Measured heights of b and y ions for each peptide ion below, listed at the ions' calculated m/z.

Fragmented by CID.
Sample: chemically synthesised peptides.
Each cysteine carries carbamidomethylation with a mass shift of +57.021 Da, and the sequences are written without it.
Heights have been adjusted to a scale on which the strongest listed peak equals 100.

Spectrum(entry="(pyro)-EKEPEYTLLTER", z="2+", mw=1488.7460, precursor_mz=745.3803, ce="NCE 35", mass=np.array([1121.584,895.488,732.425,518.293,631.377,561.295,369.177,405.209,758.336,595.272,1250.626,1024.531,972.467,1085.551,240.134,859.383,304.162,466.230,1186.599,1315.642,625.817]), y=np.array([100,41,38,27,24,21,20,20,12,10,10,9,8,8,7,6,3,2,2,2,1]), annotation=["y9","y7","y6","y4","y5","y9(2+)","b3","y3","b6","b5","y10","y8","b8","b9","b2","b7","y2","b4","b10","b11","y10(2+)"])

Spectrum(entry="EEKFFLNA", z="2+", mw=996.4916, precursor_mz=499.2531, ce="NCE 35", mass=np.array([454.729,204.098,464.250,317.182,739.414,794.408,387.187,397.708,434.732,908.451,611.319,681.324,259.092,370.211,341.166]), y=np.array([100,45,32,26,13,13,8,8,8,7,4,4,3,3,2]), annotation=["b7(2+)","y2","y4","y3","y6","b6","b3","b6(2+)","y7(2+)","b7","y5","b5","b2","y6(2+)","b5(2+)"])

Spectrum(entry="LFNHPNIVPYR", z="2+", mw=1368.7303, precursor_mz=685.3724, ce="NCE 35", mass=np.array([858.483,435.235,935.510,995.542,555.296,512.262,498.275,534.303,375.203,628.830,761.430,836.441,1109.585,418.724,429.745,647.388,1195.626,261.160,468.259,723.357,609.314]), y=np.array([100,28,24,19,18,15,11,11,9,9,7,7,5,3,3,3,3,2,2,2,1]), annotation=["y7","y3","b8","y8","y9(2+)","b4","y8(2+)","y4","b3","y10(2+)","y6","b7","y9","b7(2+)","y7(2+)","y5","b10","b2","b8(2+)","b6","b5"])

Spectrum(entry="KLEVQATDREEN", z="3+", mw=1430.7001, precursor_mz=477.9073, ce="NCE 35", mass=np.array([650.331,385.724,662.274,299.682,585.809,382.164,335.200,598.356,669.393,763.322,470.297,834.359,417.683,521.288,371.229,443.237,547.247,652.310,391.146,531.247]), y=np.array([100,33,26,22,22,20,15,15,15,15,11,11,9,9,7,7,7,4,2,2]), annotation=["b11(2+)","b7(2+)","y5","b5(2+)","b10(2+)","y6(2+)","b6(2+)","b5","b6","y6","b4","y7","y7(2+)","b9(2+)","b3","b8(2+)","y4","y11(2+)","y3","y9(2+)"])